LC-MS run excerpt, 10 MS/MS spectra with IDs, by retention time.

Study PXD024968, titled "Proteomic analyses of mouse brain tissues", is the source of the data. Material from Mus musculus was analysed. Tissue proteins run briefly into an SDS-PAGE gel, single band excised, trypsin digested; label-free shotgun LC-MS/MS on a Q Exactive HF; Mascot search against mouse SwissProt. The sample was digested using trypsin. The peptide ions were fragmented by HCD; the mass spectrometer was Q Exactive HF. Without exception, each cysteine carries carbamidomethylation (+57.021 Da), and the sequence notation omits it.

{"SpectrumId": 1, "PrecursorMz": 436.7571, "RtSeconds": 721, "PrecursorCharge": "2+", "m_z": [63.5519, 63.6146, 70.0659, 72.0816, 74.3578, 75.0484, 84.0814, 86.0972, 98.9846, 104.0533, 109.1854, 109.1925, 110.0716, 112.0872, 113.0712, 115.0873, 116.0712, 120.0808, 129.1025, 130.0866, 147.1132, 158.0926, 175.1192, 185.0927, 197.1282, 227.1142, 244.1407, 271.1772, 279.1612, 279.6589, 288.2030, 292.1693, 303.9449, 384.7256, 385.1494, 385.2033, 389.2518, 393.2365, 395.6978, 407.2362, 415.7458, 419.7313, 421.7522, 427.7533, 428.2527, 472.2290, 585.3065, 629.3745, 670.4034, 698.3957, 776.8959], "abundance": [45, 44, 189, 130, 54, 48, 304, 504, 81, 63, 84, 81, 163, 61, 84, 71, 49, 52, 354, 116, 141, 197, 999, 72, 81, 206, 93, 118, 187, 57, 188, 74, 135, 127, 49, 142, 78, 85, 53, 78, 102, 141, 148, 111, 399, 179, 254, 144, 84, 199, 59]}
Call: SRNNILR, high
Calculated monoisotopic mass: 871.4988 Da; Cleavages seen: 4 of 6; Protein: Isocitrate dehydrogenase [NAD] subunit gamma 1, mitochondrial (Idh3g, P70404); Organism: Mus musculus
Annotated peaks:
imm L/I 86.0972
imm R-NH3 112.0872
y1-NH3 158.0926
y1 175.1192
b2-NH3 227.1142
b2 244.1407
y2-NH3 271.1772
y2 288.2030
y6-NH3++ 384.7256
p-H2O++ 427.7533
b4 472.2290
b5 585.3065
y5 629.3745
a6 670.4034
b6 698.3957

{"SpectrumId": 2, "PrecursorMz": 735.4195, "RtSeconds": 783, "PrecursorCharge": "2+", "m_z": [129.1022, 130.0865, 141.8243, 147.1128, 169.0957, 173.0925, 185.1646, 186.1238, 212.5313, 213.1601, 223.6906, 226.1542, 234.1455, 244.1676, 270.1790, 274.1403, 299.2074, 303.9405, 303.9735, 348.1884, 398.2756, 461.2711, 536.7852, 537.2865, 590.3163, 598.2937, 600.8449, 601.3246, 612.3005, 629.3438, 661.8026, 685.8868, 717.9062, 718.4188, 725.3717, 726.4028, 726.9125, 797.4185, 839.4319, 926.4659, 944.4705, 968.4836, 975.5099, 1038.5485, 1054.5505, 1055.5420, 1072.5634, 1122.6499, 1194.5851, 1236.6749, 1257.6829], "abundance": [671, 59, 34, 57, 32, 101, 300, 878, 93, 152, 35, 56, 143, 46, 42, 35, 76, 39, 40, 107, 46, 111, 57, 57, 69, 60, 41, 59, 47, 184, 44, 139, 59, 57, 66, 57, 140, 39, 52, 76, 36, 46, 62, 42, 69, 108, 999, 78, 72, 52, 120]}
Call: VLGKPKQEELNSK, high
Calculated monoisotopic mass: 1468.8249 Da; Cleavages seen: 10 of 12; Protein: Myosin light chain 3 (Myl3, P09542); Organism: Mus musculus
Annotated peaks:
y1-H2O 129.1022
y1-NH3 130.0865
y1 147.1128
a2 185.1646
int. GK 186.1238
b2 213.1601
int. KP 226.1542
y2 234.1455
b3 270.1790
int. LGK 299.2074
y3 348.1884
b4 398.2756
y4 461.2711
y9++ 536.7852
y9++ iso1 537.2865
y5 590.3163
int. PKQEE 612.3005
y11++ 629.3438
y12++ 685.8868
p-NH3++ 726.9125
y8 975.5099
y9-H2O 1054.5505
y9-NH3 1055.5420
y9 1072.5634
b10 1122.6499
y11 1257.6829

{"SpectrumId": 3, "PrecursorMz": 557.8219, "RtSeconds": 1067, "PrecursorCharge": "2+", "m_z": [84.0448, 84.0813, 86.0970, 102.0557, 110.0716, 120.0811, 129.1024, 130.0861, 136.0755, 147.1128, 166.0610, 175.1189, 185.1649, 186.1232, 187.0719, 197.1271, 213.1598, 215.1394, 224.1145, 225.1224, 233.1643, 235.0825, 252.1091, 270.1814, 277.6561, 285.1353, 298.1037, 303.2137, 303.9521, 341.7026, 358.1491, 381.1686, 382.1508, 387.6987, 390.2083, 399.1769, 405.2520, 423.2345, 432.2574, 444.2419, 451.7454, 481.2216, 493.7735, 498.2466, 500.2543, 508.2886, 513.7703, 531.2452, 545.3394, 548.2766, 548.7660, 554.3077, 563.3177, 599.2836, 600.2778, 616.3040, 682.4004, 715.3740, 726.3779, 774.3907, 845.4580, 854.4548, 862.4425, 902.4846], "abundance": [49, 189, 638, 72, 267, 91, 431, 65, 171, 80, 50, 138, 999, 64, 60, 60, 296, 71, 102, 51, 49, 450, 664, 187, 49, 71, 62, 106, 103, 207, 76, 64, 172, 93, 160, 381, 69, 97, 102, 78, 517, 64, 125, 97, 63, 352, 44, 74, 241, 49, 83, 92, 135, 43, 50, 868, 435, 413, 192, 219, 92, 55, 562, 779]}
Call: VIGYHLERK, high
Calculated monoisotopic mass: 1113.6295 Da; Cleavages seen: 8 of 8; Protein: Titin (Ttn, A2ASS6); Organism: Mus musculus
Annotated peaks:
imm E-H2O 84.0448
imm K-NH3 84.0813
imm L/I 86.0970
imm E 102.0557
imm H 110.0716
y1-H2O 129.1024
y1-NH3 130.0861
imm Y 136.0755
y1 147.1128
a2 185.1649
b2 213.1598
b3 270.1814
y2 303.2137
y5++ 341.7026
int. GYH 358.1491
y6++ 423.2345
y3 432.2574
y7++ 451.7454
y8++ 508.2886
y4 545.3394
y5 682.4004
y6 845.4580
y7 902.4846

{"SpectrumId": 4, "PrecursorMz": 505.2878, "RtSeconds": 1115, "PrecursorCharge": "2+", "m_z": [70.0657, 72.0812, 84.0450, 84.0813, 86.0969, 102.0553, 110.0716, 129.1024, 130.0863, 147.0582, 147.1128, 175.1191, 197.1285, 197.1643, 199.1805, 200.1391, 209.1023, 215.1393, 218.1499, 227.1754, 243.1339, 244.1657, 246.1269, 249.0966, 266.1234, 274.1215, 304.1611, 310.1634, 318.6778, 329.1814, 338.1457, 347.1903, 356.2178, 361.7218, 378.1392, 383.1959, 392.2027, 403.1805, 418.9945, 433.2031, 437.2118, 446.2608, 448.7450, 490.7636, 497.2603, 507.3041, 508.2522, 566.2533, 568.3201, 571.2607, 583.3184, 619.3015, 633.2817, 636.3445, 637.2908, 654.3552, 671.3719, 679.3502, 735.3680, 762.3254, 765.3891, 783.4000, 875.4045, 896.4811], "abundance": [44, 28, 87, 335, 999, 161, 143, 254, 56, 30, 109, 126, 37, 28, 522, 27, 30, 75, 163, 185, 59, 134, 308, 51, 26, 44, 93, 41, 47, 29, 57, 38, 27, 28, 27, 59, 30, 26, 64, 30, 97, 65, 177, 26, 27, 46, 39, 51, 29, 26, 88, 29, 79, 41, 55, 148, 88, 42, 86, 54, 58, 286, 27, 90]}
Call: ILEAHVEAK, high
Calculated monoisotopic mass: 1008.5604 Da; Cleavages seen: 8 of 8; Protein: Tripartite motif-containing protein 72 (Trim72, Q1XH17); Organism: Mus musculus
Annotated peaks:
imm V 72.0812
imm E-H2O 84.0450
imm K-NH3 84.0813
imm L/I 86.0969
imm E 102.0553
imm H 110.0716
y1-H2O 129.1024
y1-NH3 130.0863
y1 147.1128
a2 199.1805
y2-H2O 200.1391
int. AH 209.1023
int. LE-CO 215.1393
y2 218.1499
b2 227.1754
int. LE 243.1339
y6-H2O++ 318.6778
y3-H2O 329.1814
int. EAH 338.1457
y3 347.1903
b3 356.2178
y7-H2O++ 383.1959
y7++ 392.2027
int. EAHV 437.2118
y4 446.2608
y8++ 448.7450
y5 583.3184
y6-H2O 636.3445
y6 654.3552
y7-H2O 765.3891
y7 783.4000
y8 896.4811
Looks chimeric with: KIQHELEEAEER, charge 3, m/z 504.25; its peaks: y1 175.1191, y2 304.1611, y3 433.2031, b4 507.3041, y5 633.2817, y6 762.3254, y7 875.4045

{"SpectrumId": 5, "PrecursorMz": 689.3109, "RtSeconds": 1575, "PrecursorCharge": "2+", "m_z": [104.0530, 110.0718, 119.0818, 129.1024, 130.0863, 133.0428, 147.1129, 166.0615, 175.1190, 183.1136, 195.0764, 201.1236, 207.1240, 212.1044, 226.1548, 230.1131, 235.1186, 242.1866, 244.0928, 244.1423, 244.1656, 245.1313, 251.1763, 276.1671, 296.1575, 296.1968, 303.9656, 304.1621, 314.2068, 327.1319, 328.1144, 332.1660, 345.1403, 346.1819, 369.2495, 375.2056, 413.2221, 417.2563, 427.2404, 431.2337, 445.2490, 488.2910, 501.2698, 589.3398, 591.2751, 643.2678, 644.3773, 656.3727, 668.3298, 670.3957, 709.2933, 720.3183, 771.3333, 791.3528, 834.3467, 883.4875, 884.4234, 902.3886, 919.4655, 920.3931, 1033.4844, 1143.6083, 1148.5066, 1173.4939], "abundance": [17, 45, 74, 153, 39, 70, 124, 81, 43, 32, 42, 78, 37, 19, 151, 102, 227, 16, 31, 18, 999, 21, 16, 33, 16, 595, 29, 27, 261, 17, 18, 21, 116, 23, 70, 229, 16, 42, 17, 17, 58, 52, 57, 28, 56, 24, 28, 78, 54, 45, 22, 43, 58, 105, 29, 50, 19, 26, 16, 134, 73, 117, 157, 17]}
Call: TQDIEAEASEER, high
Calculated monoisotopic mass: 1376.6056 Da; Cleavages seen: 8 of 11; Protein: Isoform 2 of Sarcalumenin (Srl, Q7TQ48-1); Organism: Mus musculus
Annotated peaks:
y1 175.1190
b2-H2O 212.1044
b2 230.1131
y2 304.1621
b3-H2O 327.1319
b3-NH3 328.1144
b3 345.1403
y5 591.2751
y6 720.3183
y7 791.3528
y8-H2O 902.3886
y8 920.3931
y9 1033.4844
y10 1148.5066

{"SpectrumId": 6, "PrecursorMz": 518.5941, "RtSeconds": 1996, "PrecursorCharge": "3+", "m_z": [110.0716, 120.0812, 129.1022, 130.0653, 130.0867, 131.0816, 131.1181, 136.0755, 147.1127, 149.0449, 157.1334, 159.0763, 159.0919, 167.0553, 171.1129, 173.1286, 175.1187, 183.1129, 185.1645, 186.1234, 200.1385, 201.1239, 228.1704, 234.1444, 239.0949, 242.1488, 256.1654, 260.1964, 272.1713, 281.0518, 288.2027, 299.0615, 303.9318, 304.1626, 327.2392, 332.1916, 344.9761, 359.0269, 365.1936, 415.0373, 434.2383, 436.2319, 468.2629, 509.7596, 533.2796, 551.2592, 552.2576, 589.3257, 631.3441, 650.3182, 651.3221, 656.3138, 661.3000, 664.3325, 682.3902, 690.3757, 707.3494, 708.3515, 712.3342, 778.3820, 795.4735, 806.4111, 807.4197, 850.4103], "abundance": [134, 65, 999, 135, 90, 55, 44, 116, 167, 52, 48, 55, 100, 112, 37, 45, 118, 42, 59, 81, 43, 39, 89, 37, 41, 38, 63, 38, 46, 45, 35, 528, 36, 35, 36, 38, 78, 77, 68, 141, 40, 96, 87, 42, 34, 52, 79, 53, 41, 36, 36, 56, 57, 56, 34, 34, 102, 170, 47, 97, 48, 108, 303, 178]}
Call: NLHPESWTQSNIK, fairly high
Calculated monoisotopic mass: 1552.7634 Da; Cleavages seen: 5 of 12; Protein: Probable leucine--tRNA ligase, mitochondrial (Lars2, Q8VDC0); Organism: Mus musculus
Annotated peaks:
imm H 110.0716
y1-H2O 129.1022
y1-NH3 130.0867
y1 147.1127
imm W 159.0919
a2 200.1385
y2 260.1964
b3 365.1936
y5 589.3257
b6-NH3 661.3000
y6 690.3757

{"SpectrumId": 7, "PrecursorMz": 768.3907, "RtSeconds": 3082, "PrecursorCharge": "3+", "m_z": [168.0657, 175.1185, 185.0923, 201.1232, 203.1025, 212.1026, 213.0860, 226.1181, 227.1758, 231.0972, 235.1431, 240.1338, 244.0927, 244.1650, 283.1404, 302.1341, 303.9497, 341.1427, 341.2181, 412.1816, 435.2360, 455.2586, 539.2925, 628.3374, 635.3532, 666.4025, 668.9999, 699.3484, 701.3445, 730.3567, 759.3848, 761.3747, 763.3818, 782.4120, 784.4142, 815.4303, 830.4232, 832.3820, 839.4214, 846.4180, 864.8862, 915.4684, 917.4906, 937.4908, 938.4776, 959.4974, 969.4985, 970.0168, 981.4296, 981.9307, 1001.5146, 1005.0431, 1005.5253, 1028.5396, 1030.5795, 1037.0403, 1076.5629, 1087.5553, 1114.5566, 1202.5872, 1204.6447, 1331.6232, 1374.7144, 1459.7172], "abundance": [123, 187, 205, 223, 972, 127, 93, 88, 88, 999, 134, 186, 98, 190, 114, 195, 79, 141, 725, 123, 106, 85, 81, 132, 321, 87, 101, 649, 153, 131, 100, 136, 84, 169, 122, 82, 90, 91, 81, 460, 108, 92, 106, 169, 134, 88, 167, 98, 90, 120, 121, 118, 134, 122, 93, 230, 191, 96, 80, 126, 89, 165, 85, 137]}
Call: TEAGATLTVKEDQIFPM(+15.99)NPPK, high
Calculated monoisotopic mass: 2302.1515 Da; Cleavages seen: 14 of 20; Protein: Myosin-2 (Myh2, G3UW82); Organism: Mus musculus
Annotated peaks:
int. TV 201.1232
a2 203.1025
int. NP 212.1026
b2-H2O 213.0860
b2 231.0972
int. DQ 244.0927
y2 244.1650
b3 302.1341
b4-H2O 341.1427
y3 341.2181
b5-H2O 412.1816
y4 455.2586
y6-CH4SO 635.3532
y6 699.3484
y12++ 730.3567
y14++ 830.4232
y7 846.4180
y16++ 937.4908
y8 959.4974
y18++ 1001.5146
y19-CH4SO++ 1005.0431
y19-NH3++ 1028.5396
y19++ 1037.0403
y9 1087.5553
y10 1202.5872
y11 1331.6232
y12 1459.7172

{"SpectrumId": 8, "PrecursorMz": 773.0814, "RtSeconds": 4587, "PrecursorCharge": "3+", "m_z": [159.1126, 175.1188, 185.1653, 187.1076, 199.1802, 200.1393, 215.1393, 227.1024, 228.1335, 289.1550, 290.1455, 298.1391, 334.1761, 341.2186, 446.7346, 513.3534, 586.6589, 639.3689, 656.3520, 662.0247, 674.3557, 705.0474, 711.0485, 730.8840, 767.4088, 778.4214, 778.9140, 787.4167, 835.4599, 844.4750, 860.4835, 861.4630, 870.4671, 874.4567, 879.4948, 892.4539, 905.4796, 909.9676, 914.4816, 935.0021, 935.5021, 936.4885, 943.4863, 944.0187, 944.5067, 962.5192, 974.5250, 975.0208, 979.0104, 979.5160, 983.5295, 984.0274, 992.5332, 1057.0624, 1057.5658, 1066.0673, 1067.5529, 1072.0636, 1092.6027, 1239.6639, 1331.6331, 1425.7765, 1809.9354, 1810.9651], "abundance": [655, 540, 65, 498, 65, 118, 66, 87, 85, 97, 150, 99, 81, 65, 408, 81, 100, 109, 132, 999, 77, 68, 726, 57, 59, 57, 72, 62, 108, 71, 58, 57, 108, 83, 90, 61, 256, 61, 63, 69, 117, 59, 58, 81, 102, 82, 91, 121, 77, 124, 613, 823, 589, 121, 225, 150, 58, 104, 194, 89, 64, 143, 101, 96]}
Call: SVFPEAIIIRPSDIFGREDR, fairly high
Calculated monoisotopic mass: 2316.2226 Da; Cleavages seen: 6 of 19; Protein: NADH dehydrogenase [ubiquinone] 1 alpha subcomplex subunit 9, mitochondrial (Ndufa9, Q9DC69); Organism: Mus musculus
Annotated peaks:
a2 159.1126
y1 175.1188
b2 187.1076
int. PE 227.1024
y2 290.1455
int. PEA 298.1391
b3 334.1761
y7++ 446.7346
y17+++ 662.0247
y18+++ 711.0485
y12++ 730.8840
p-NH3+++ 767.4088
y13-H2O++ 778.4214
y13-NH3++ 778.9140
y14-NH3++ 835.4599
y7-H2O 874.4567
y16-H2O++ 935.0021
y16-NH3++ 935.5021
y17-H2O++ 983.5295
y17-NH3++ 984.0274
y17++ 992.5332
y18-H2O++ 1057.0624
y18-H2O++ iso1 1057.5658
y18++ 1066.0673
b19++ 1072.0636
b13 1425.7765

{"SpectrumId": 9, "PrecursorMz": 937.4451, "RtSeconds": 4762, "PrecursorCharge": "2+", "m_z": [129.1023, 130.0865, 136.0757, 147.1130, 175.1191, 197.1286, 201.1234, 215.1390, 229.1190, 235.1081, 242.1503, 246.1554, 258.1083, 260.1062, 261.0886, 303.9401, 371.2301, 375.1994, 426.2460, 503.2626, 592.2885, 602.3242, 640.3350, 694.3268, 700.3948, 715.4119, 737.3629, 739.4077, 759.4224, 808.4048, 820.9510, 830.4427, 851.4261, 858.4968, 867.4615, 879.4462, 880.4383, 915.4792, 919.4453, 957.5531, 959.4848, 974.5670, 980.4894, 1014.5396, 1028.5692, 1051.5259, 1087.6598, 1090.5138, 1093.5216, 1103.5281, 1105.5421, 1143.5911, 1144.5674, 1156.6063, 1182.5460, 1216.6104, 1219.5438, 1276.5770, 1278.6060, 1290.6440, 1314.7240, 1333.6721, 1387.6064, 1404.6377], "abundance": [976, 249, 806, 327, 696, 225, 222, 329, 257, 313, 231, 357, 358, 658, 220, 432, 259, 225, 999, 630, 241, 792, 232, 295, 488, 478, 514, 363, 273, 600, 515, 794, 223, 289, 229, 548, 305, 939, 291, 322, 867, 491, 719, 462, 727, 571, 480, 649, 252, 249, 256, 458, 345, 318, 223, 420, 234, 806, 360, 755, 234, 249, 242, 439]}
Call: YADSFFEFQVVDGPPR, high
Calculated monoisotopic mass: 1872.8683 Da; Cleavages seen: 9 of 15
Annotated peaks:
imm Y 136.0757
y1 175.1191
b2 235.1081
y4 426.2460
y6 640.3350
y7 739.4077
y8 867.4615
y9 1014.5396
y10 1143.5911
y11 1290.6440

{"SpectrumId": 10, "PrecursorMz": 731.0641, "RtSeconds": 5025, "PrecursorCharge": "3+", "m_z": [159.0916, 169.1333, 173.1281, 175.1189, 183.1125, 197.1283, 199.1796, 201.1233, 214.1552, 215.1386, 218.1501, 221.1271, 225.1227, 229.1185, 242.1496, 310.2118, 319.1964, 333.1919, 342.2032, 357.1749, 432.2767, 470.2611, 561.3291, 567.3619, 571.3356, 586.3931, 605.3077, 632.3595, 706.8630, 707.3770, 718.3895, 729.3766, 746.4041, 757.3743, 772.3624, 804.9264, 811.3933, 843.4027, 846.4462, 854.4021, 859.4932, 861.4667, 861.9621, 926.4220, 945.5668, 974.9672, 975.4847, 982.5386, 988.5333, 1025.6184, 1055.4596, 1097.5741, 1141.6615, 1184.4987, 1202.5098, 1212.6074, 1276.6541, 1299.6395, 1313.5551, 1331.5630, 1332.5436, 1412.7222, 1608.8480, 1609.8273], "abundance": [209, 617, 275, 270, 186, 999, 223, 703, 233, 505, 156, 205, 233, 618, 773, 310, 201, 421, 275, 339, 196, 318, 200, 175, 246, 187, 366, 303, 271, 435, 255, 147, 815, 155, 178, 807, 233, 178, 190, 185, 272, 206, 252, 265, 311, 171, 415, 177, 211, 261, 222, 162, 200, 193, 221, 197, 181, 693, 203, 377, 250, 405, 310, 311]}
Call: LDIQLPVISDDFKFQVWK, high
Calculated monoisotopic mass: 2190.1725 Da; Cleavages seen: 9 of 17; Protein: Tripartite motif-containing protein 72 (Trim72, Q1XH17); Organism: Mus musculus
Annotated peaks:
imm W 159.0916
a2 201.1233
b2 229.1185
int. LPV 310.2118
y2 333.1919
b3 342.2032
int. DIQ 357.1749
b4 470.2611
y11++ 706.8630
y13++ 804.9264
y14++ 861.4667
y14++ iso1 861.9621
y8 1097.5741
y9 1212.6074
y10 1299.6395
y11 1412.7222
y13 1608.8480